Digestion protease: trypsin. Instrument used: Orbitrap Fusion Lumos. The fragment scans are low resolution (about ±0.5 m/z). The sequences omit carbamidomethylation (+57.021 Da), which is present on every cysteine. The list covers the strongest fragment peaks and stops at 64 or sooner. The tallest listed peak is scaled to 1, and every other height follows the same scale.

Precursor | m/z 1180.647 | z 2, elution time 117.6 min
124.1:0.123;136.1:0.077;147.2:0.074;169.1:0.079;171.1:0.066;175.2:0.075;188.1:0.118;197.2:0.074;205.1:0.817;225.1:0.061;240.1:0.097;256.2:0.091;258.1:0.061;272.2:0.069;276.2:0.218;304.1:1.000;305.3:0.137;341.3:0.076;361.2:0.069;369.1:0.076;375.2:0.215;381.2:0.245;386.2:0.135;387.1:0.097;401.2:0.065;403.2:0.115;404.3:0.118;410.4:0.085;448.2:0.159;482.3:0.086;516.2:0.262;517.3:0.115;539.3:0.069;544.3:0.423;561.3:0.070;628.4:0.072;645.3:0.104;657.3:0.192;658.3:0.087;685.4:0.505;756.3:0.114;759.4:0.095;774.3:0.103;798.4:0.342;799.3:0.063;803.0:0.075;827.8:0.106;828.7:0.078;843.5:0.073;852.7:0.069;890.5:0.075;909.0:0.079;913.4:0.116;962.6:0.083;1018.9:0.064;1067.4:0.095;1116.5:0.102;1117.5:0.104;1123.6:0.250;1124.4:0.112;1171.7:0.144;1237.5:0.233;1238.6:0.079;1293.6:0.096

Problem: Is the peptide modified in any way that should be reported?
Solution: Yes. What should be reported: cyclisation to pyroglutamate on the N-terminus.

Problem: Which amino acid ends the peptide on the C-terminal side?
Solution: K = lysine.

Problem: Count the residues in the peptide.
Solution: Number of residues: 22.

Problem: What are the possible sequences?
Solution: (pyro)-QLVGYLVSHSGLPLDLPALQEK (prob. 0.99)

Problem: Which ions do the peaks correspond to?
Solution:
| m/z | ion |
|---|---|
| 147.2 | y1 |
| 276.2 | y2 |
| 404.3 | y3 |
| 685.4 | y6 |
| 798.4 | y7 |
| 913.4 | y8 |
| 1123.6 | y10 |
| 1293.6 | y12 |
| 759.4 | y14^2+ |
| 803.0 | y15^2+ |
| 852.7 | y16^2+ |
| 909.0 | y17^2+ |
| 225.1 | b2 |
| 381.2 | b4 |
| 544.3 | b5 |
| 657.3 | b6 |
| 756.3 | b7 |
| 843.5 | b8 |
| 1067.4 | b10 |
| 1237.5 | b12 |
| 258.1 | y2-18 |
| 386.2 | y3-18 |
| 962.6 | b9-18 |
| 197.2 | a2 |
| 516.2 | a5 |
| 1171.7 | precursor-18^2+ |
| 136.1 | imm(Y) |
| 658.3 | b6 13C |
| 799.3 | y7 13C |
| 1238.6 | b12 13C |